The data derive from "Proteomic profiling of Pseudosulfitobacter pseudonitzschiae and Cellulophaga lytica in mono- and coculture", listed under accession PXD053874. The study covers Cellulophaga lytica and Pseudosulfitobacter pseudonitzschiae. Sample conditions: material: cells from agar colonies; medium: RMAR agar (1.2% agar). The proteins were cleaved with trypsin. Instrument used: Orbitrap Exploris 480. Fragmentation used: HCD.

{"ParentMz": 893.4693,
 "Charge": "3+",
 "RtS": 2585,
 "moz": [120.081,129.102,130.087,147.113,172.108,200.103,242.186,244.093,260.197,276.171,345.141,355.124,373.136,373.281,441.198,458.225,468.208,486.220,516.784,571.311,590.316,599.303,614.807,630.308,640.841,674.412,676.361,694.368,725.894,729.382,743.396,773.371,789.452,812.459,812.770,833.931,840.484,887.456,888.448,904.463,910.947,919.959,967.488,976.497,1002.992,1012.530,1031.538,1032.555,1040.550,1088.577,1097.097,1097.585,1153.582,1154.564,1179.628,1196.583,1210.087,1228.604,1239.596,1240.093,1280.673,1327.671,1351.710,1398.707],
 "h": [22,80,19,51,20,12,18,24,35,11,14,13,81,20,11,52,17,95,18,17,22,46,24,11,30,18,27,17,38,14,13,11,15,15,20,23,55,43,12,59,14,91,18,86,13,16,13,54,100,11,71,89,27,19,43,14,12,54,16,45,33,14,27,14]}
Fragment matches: y1 +K (147.113) | y2 +L (260.197) | y3 +L (373.281) | y6 +ATE (674.412) | y8 +DD (904.463) | y9 +K (1032.555) | y9^2 (516.784) | y10 +F (1179.628) | y10^2 (590.316) | y11 +T (1280.673) | y11^2 (640.841) | y12 +A (1351.710) | y12^2 (676.361) | y13^2 +V (725.894) | y15^2 +TD (833.931) | y17^2 +GD (919.959) | y18^2 +I (976.497) | y19^2 +K (1040.550) | y20^2 +I (1097.097) | b3 +AGD (244.093) | b4 +E (373.136) | b5 +I (486.220) | b6 +I (599.303) | b8 +KI (840.484) | b10 +GD (1012.530) | b12 +TD (1228.604) | b12^2 (614.807) | b13 +V (1327.671) | b14 +A (1398.707) | b19^2 (1002.992) | b23^2 (1210.087) | y1-H2O (129.102) | y1-NH3 (130.087) | y2-H2O (242.186) | y17-H2O^2 (910.947) | y18-H2O^2 (967.488) | y19-H2O^2 (1031.538) | y20-NH3^2 (1088.577) | b4-H2O (355.124) | b5-H2O (468.208) | a4 (345.141) | a5 (458.225) | a6 (571.311) | prec-H2O^3 (887.456) | internal-FK (276.171) | immonium F (120.081)
Leading candidate: AGDEIIKIGDTDVATFKDDATELLK - high
Modified residues: none
Elemental formula: C117H192N28O43
Monoisotopic mass: 2677.3698 Da
Mass error: +6.1 ppm
Share of listed intensity explained: 81%
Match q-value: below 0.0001
Protein match: Carboxyl-terminal protease (Celly_1306, F0RH93)
Residues: 126-150